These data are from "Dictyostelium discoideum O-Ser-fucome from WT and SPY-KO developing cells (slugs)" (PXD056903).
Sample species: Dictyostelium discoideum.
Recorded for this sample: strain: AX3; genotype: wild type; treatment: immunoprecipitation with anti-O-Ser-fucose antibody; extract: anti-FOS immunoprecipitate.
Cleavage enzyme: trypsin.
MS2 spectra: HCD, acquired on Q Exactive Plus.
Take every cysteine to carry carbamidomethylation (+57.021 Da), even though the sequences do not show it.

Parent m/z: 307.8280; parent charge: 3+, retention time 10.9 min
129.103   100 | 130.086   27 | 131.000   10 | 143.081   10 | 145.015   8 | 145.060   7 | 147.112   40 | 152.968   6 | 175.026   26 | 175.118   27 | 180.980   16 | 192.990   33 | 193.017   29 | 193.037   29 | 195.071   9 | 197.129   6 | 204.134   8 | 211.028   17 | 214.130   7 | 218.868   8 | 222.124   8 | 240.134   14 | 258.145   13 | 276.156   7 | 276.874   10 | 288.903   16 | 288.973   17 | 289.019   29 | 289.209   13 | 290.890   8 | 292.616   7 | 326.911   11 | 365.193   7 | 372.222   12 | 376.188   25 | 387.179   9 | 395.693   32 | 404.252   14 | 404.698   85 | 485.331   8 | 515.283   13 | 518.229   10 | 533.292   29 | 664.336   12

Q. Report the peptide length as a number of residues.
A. The peptide is 8 residues long.

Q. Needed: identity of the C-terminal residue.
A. Lysine [K].

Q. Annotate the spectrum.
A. 147.112 = y1+ +K, 276.156 = y2+ +E, 404.252 = y3+ +K, 533.292 = y4+ +E, 664.336 = y5+ +M, 376.188 = y6++ +S, 404.698 = y7++ +G, 258.145 = b3+ +LGS, 518.229 = b5+ +ME, 129.103 = y1-H2O+, 130.086 = y1-NH3+, 515.283 = y4-H2O+, 395.693 = y7-H2O++, 240.134 = b3-H2O+

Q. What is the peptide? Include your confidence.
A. LGSMEKEK (near certain, 99%)

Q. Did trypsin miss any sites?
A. Yes: after K6 (1 in all).

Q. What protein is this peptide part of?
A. Nuclear pore complex protein nup54 (nup54, Q55BX5), residues 382 to 389.

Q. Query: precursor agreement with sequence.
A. Since the calculated m/z is 307.8285, the error works out to -1.7 ppm.

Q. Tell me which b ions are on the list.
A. b3 and b5.